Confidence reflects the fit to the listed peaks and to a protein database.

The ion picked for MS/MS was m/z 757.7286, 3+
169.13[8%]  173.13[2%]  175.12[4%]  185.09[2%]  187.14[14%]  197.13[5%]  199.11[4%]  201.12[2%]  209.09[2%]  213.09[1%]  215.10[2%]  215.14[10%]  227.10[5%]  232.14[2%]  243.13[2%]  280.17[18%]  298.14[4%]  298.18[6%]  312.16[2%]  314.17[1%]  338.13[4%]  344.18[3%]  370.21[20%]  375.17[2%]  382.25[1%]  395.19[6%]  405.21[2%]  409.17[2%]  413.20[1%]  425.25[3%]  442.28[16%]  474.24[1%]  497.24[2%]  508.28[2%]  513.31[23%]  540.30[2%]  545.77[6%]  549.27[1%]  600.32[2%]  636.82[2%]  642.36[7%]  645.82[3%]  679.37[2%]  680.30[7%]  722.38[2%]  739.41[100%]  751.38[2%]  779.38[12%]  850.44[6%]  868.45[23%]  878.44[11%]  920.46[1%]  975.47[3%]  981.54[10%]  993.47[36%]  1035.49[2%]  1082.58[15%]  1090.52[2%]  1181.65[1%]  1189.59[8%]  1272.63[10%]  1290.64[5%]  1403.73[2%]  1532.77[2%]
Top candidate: KFESGMVVDPVTIEPEAPLGR
Certainty: 0.99
PTMs: none; Elemental formula: C101H163N25O32S; Calculated monoisotopic mass: 2270.1617 Da; Matched intensity: 97%; Backbone bonds with an ion: 16 of 20; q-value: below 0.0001; Residues whose order the peaks leave open: K1-E3, S4-G5, P18-L19
Labelled peaks: [(175.12, "y1"), (232.14, "y2"), (442.28, "y4"), (513.31, "y5"), (642.36, "y6"), (739.41, "y7"), (370.21, "y7 2+"), (868.45, "y8"), (981.54, "y9"), (1082.58, "y10"), (1181.65, "y11"), (405.21, "b3"), (549.27, "b5"), (680.30, "b6"), (779.38, "b7"), (878.44, "b8"), (993.47, "b9"), (497.24, "b9 2+"), (1090.52, "b10"), (545.77, "b10 2+"), (1189.59, "b11"), (1290.64, "b12"), (645.82, "b12 2+"), (1403.73, "b13"), (1532.77, "b14"), (425.25, "y4-NH3"), (722.38, "y7-NH3"), (850.44, "y8-H2O"), (474.24, "b4-H2O"), (975.47, "b9-H2O"), (1272.63, "b12-H2O"), (636.82, "b12-H2O 2+"), (751.38, "a7"), (169.13, "internal PV-CO"), (173.13, "internal VT-CO"), (185.09, "internal DP-CO"), (187.14, "internal TI-CO"), (197.13, "internal PV"), (199.11, "internal EP-CO"), (201.12, "internal VT"), (209.09, "internal EP-H2O"), (213.09, "internal DP"), (215.10, "internal VD"), (215.14, "internal TI"), (227.10, "internal EP"), (243.13, "internal IE"), (280.17, "internal PVT-H2O"), (298.14, "internal PEA"), (298.18, "internal PVT"), (312.16, "internal VDP"), (314.17, "internal VVD"), (344.18, "internal TIE"), (375.17, "internal SGMV"), (395.19, "internal PEAP"), (413.20, "internal DPVT"), (508.28, "internal PEAPL"), (540.30, "internal PVTIE")]

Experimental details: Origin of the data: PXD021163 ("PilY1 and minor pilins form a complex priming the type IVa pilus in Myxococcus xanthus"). Sample organism: Myxococcus xanthus DK 1622. Experimental condition: strain: DK1622 derivative. Proteins were digested with trypsin. For these measurements the instrument was Q Exactive.